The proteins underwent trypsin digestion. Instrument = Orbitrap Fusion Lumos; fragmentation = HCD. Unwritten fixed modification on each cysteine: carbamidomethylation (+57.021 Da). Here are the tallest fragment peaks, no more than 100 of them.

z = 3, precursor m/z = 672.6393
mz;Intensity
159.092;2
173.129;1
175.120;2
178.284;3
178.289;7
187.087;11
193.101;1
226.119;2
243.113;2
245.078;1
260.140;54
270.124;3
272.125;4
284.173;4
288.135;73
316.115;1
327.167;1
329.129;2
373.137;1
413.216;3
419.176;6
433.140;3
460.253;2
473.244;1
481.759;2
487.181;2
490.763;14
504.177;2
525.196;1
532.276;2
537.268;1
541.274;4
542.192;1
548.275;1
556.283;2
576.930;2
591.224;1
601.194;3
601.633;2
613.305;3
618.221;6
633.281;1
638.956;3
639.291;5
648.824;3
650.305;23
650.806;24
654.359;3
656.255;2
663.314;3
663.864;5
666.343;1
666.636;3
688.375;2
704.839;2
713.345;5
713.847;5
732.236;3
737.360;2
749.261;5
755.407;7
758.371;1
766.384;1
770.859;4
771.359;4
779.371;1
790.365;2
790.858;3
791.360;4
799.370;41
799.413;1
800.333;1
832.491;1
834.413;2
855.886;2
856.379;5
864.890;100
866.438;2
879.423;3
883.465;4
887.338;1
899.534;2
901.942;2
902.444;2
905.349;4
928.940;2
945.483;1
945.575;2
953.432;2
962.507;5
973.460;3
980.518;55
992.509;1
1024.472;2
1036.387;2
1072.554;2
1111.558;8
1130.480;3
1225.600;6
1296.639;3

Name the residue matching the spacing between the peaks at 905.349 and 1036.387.
The gap amounts to 131.038; the matching residue is methionine (M) at residue mass 131.040.

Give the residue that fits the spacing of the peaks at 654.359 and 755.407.
Delta = 101.048; match: threonine (T) (residue mass 101.048).

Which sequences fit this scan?
TWMGDEANMPQTLQEHK
Posterior probability: 0.99

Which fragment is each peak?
[(284.17, "y2"), (413.22, "y3"), (541.27, "y4"), (654.36, "y5"), (755.41, "y6"), (883.47, "y7"), (980.52, "y8"), (490.76, "y8++"), (1111.56, "y9"), (556.28, "y9++"), (1225.60, "y10"), (613.31, "y10++"), (1296.64, "y11"), (648.82, "y11++"), (713.35, "y12++"), (770.86, "y13++"), (799.37, "y14++"), (864.89, "y15++"), (576.93, "y15+++"), (638.96, "y16+++"), (288.14, "b2"), (419.18, "b3"), (591.22, "b5"), (905.35, "b8"), (1036.39, "b9"), (866.44, "y7-NH3"), (962.51, "y8-H2O"), (481.76, "y8-H2O++"), (790.37, "y14-H2O++"), (790.86, "y14-NH3++"), (855.89, "y15-H2O++"), (856.38, "y15-NH3++"), (270.12, "b2-H2O"), (887.34, "b8-H2O"), (260.14, "a2"), (666.64, "prec-H2O+++"), (226.12, "int PQ"), (245.08, "int DE"), (316.12, "int DEA"), (327.17, "int PQT"), (373.14, "int GDEA"), (433.14, "int MGDE"), (159.09, "immonium W"), (639.29, "y16+++ isotope"), (713.85, "y12++ isotope"), (771.36, "y13++ isotope"), (791.36, "y14-NH3++ isotope")]